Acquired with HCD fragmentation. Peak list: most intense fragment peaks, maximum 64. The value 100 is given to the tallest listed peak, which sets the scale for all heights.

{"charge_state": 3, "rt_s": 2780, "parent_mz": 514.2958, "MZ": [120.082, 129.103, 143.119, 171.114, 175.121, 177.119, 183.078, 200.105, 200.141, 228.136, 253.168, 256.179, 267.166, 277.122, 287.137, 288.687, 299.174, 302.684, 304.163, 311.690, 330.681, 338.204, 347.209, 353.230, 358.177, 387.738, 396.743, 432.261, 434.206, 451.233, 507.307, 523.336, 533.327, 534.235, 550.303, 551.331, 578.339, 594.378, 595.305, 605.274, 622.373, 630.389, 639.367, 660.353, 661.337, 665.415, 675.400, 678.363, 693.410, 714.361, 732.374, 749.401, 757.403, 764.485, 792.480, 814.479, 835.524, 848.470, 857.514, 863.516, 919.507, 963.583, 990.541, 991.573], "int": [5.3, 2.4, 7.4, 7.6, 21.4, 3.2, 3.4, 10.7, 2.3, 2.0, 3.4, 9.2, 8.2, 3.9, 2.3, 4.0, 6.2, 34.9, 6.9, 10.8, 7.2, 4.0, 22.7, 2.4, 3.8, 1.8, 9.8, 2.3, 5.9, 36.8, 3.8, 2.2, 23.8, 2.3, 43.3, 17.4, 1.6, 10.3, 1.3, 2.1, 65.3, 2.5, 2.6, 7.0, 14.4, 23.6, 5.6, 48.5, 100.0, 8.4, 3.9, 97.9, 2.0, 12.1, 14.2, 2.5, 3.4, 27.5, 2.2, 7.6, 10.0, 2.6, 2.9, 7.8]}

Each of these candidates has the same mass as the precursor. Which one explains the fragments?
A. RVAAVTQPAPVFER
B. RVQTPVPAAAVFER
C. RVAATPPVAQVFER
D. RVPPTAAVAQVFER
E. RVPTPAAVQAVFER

D - RVPPTAAVAQVFER. b and y ions that find a matching peak: 6 for A, 6 for B, 15 for C, 22 for D and 19 for E.

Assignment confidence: 99%
What each peak is: {"175.121": "y1", "304.163": "y2", "451.233": "y3", "550.303": "y4", "678.363": "y5", "749.401": "y6", "848.470": "y7", "919.507": "y8", "990.541": "y9", "256.179": "b2", "353.230": "b3", "177.119": "b3^2", "551.331": "b5", "622.373": "b6", "311.690": "b6^2", "693.410": "b7", "347.209": "b7^2", "792.480": "b8", "396.743": "b8^2", "863.516": "b9", "432.261": "b9^2", "991.573": "b10", "287.137": "y2-NH3", "434.206": "y3-NH3", "660.353": "y5-H2O", "661.337": "y5-NH3", "330.681": "y5-H2O^2", "732.374": "y6-NH3", "533.327": "b5-H2O", "267.166": "b5-H2O^2", "302.684": "b6-H2O^2", "675.400": "b7-H2O", "338.204": "b7-H2O^2", "387.738": "b8-H2O^2", "523.336": "a5", "594.378": "a6", "665.415": "a7", "764.485": "a8", "835.524": "a9", "963.583": "a10", "143.119": "int(AV-CO)", "171.114": "int(AV)", "200.105": "int(AQ)", "200.141": "int(QV-CO)", "228.136": "int(QV)", "277.122": "int(FE)", "299.174": "int(VAQ)", "120.082": "immonium F"}